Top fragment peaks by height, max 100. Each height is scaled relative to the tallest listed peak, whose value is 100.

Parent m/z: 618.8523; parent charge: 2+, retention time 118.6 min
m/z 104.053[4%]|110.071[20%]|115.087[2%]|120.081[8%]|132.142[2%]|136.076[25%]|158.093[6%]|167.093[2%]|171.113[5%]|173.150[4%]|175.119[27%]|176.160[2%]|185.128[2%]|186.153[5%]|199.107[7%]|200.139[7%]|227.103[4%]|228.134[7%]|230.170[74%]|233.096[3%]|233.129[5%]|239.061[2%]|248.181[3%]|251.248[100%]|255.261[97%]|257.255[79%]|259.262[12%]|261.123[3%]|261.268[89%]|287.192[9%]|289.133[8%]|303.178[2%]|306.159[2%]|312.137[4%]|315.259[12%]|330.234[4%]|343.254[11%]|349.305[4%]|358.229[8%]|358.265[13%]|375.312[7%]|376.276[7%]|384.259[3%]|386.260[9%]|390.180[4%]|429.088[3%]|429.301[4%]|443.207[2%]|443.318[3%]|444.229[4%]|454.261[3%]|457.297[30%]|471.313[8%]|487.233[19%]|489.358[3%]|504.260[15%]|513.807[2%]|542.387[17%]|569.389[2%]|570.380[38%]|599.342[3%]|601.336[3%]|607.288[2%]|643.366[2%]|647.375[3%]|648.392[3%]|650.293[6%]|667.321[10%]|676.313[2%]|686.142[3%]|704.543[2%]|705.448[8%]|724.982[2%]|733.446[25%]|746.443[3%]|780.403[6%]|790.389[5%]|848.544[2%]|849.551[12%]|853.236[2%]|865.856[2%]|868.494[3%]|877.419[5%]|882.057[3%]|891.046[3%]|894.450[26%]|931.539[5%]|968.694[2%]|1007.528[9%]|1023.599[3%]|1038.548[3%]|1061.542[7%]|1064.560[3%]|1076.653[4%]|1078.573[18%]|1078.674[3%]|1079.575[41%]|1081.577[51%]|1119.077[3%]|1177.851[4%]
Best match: [TMT6plex]-INIYPTMR
How sure: 0.99
Modifications: a TMT 6/10/11-plex tag on the N-terminus
Formula: C53[13C]4H94N13[15N]O14S
Monoisotopic mass: 1235.6899 Da
Bond coverage: 6 of 7
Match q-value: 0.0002
Protein match: Thioredoxin domain-containing protein (MGAL_10B068796, A0A8B6HM16)
Position in protein: 508-515
Organism: Mytilus galloprovincialis
Order taken from the database: P5-T6
Interpreted peaks:
230.170 tag ion
570.380 b3
457.297 b2
175.119 y1
894.450 y7
136.076 Y immonium
733.446 b4
487.233 y4-NH3
542.387 a3
504.260 y4
315.259 a1
343.254 b1
667.321 y5
289.133 y2-NH3
705.448 a4
158.093 y1-NH3
650.293 y5-NH3
780.403 y6
877.419 y7-NH3
931.539 b6
390.180 y3-NH3
104.053 M immonium
429.301 a2
306.159 y2

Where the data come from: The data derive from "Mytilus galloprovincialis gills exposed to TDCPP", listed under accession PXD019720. Species of origin: Mytilus galloprovincialis. Experimental condition: run type: fraction series; material: gills; mixed conditions: control, solvent control (acetone) and TDCPP 10 µg/L at 7 and 28 days; extract: high pH reversed-phase peptide fraction; fraction: fraction 7. Protease: trypsin. Instrument | LTQ Orbitrap Elite.